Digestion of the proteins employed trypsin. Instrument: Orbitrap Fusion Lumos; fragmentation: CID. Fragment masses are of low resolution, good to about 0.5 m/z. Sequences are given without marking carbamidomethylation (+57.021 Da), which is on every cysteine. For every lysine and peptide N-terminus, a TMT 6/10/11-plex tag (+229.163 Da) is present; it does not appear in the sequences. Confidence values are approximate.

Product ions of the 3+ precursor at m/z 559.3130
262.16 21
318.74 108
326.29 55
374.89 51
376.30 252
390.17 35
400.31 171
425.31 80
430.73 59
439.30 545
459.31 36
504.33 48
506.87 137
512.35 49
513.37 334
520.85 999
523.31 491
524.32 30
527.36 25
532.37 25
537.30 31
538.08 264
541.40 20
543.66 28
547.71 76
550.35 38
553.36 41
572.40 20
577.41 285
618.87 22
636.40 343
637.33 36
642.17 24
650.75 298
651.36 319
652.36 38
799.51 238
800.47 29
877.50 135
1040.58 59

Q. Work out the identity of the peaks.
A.
376.30: y1
523.31: y2
262.16: y2^2
636.40: y3
318.74: y3^2
799.51: y4
400.31: y4^2
513.37: y6^2
537.30: b3
651.36: b4
326.29: b4^2
374.89: b5^2
877.50: b6
439.30: b6^2
1040.58: b7
520.85: b7^2
577.41: b8^2
650.75: b9^2
504.33: y6-H2O^2
553.36: parent-H2O^3
524.32: y2 iso1
637.33: y3 iso1
652.36: b4 iso1
800.47: y4 iso1

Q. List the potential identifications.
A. HIGNPEYLM[Oxidation]K, probability 99%

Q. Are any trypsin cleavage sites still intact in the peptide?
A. No missed sites.

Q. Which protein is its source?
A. Centrosomal protein of 41 kDa (CEP41, Q9BYV8), residues 6 to 15.

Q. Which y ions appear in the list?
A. y1, y2, y3, y4 and y6.